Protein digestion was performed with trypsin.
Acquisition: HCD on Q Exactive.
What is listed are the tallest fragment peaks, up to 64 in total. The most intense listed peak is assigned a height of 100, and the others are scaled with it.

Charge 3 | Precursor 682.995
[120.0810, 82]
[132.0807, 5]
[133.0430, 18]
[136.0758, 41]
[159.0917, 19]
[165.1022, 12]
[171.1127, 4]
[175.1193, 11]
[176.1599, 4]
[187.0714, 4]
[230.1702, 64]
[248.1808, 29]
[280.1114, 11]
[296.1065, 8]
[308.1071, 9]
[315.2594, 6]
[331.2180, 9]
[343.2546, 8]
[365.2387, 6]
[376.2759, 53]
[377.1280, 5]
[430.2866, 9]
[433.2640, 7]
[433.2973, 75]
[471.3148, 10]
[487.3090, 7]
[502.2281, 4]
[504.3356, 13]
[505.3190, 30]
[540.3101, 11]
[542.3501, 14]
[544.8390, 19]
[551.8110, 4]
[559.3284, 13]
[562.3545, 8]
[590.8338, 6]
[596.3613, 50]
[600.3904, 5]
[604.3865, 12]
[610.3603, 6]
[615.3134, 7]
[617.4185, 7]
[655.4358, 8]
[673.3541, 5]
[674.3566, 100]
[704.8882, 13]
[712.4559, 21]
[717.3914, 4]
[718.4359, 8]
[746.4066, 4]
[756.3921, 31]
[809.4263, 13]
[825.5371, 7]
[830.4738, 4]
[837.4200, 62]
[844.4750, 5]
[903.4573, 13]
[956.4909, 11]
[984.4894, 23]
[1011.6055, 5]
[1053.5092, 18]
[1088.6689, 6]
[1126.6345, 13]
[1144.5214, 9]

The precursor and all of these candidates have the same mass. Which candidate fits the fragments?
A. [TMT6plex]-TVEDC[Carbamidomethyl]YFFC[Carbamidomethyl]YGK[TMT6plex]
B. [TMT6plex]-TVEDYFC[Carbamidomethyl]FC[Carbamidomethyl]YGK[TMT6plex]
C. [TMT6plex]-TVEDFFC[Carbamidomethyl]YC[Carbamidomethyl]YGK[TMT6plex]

Option B: [TMT6plex]-TVEDYFC[Carbamidomethyl]FC[Carbamidomethyl]YGK[TMT6plex]. The matched b and y ions number 10 for A, 12 for B and 8 for C.

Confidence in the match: 99%
Fragment matches: b4 at 674.36, F immonium at 120.08, y2 at 433.30, tag ion at 230.17, b5 at 837.42, y1 at 376.28, y3 at 596.36, Y immonium at 136.08, y4 at 756.39, b6 at 984.49, C(cam) immonium at 133.04, y5 at 903.46, a5 at 809.43, b3 at 559.33, int FC[Carbamidomethyl]-CO at 280.11, a6 at 956.49, b1 at 331.22, b2 at 430.29, int FC[Carbamidomethyl] at 308.11, b7 at 1144.52